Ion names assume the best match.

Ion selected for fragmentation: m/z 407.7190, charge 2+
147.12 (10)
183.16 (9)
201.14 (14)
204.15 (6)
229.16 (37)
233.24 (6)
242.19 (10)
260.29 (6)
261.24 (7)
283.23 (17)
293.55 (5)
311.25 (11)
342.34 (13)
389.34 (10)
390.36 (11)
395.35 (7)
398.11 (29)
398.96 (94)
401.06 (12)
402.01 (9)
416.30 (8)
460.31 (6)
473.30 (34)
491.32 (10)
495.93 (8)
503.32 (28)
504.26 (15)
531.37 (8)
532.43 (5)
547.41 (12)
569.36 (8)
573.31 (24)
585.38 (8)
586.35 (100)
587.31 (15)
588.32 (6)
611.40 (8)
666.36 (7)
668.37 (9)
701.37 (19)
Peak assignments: {"147.12": "y1", "204.15": "y2", "416.30": "y4", "473.30": "y5", "586.35": "y6", "701.37": "y7", "229.16": "b2", "611.40": "b6", "668.37": "b7", "569.36": "y6-NH3", "201.14": "a2", "342.34": "b3 or y7-H2O 2+", "398.96": "precursor-H2O 2+", "587.31": "y6 M+1"}
Proposed peptide: IDLGPDGK
Chance of being right: 0.99
PTMs: none | Monoisotopic mass: 813.4232 Da | Cleavages seen: 6 of 7 | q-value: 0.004 | Neutral mass: 813.423 Da | Residues the ladder does not order: P5-D6

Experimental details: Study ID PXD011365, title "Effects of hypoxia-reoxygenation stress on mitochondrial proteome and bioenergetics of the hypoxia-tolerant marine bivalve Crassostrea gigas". Source organism: Magallana gigas. The sample: material: gill mitochondria; extract: phosphoprotein-enriched mitochondrial proteins. The digesting enzyme was trypsin. Fragments were measured at unit resolution, so match them within 0.5 m/z.